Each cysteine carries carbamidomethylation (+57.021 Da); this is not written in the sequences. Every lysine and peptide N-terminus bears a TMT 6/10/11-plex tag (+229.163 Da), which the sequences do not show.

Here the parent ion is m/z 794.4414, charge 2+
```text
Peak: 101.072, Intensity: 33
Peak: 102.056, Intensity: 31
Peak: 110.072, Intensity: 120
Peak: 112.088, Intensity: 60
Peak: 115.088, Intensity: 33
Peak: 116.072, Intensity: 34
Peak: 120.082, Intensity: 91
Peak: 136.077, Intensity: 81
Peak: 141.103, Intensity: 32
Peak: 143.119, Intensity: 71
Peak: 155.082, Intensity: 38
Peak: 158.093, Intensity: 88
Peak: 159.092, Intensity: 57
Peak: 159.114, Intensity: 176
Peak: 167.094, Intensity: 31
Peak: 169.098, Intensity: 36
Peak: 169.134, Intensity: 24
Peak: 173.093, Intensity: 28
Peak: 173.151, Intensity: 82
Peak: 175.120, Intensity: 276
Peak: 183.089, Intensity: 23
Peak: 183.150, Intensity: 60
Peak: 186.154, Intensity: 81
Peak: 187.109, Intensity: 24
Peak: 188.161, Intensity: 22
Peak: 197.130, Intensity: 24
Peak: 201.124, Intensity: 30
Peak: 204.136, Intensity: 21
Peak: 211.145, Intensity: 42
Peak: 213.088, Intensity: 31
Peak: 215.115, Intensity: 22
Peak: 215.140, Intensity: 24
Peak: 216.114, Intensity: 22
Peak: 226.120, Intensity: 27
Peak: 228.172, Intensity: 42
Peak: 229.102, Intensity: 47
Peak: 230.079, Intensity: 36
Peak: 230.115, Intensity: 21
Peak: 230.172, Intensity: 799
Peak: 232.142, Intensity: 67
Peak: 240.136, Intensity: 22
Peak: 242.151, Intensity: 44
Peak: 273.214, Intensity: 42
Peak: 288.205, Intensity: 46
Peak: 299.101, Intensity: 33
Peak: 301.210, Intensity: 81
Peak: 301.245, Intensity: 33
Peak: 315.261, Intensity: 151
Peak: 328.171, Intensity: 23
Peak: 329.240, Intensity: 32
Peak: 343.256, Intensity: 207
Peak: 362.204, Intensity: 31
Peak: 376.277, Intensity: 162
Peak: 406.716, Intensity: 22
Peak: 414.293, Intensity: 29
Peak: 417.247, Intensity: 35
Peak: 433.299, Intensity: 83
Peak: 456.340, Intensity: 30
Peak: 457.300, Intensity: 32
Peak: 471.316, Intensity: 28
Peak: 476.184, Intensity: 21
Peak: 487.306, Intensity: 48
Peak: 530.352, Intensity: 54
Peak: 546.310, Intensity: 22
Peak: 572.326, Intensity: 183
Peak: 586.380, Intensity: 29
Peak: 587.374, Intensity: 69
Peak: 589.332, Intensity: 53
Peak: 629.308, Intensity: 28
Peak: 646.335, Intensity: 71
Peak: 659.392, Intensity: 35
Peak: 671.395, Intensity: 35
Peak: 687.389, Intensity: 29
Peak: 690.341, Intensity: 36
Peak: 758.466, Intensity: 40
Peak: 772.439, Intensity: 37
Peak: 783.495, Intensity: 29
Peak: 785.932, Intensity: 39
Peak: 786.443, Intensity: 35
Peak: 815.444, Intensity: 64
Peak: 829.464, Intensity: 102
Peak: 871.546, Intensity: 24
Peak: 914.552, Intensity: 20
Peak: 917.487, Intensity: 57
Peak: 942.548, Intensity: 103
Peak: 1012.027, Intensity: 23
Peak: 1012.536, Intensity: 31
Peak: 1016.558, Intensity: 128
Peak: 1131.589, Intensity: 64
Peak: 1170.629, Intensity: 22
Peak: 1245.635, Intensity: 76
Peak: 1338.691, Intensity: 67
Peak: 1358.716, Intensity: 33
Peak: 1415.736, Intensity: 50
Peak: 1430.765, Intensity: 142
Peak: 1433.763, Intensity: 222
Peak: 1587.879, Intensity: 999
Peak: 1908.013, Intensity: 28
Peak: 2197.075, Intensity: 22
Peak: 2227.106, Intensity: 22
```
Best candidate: LNDVTGLPMVSGR
Estimated probability: 0.99
Competing matches: nothing close
Modifications: only the fixed ones; Molecular formula: C65[13C]4H119N18[15N]O21S; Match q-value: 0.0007; From protein: Outer membrane protein assembly factor BamB (bamB, Q0K965); Location: 242-254; Measured neutral mass: 1586.868 Da
Peak identities:
m/z 175.120: y1
m/z 232.142: y2
m/z 646.335: y6
m/z 917.487: y9
m/z 1016.558: y10
m/z 1131.589: y11
m/z 1245.635: y12
m/z 343.256: b1
m/z 457.300: b2
m/z 572.326: b3
m/z 671.395: b4
m/z 772.439: b5
m/z 829.464: b6
m/z 942.548: b7
m/z 1170.629: b9
m/z 158.093: y1-NH3
m/z 215.115: y2-NH3
m/z 629.308: y6-NH3
m/z 315.261: a1
m/z 914.552: a7
m/z 785.932: precursor-NH3^2
m/z 1587.879: precursor
m/z 328.171: int. PMV
m/z 112.088: imm(R-NH3)
m/z 230.172: whole tag

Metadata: The specimen is from Cupriavidus necator H16. The protease used was trypsin. What were the spectra measured on? Q Exactive. The peak lists were processed by MaxQuant, which moves fragments of known charge to their 1+ m/z.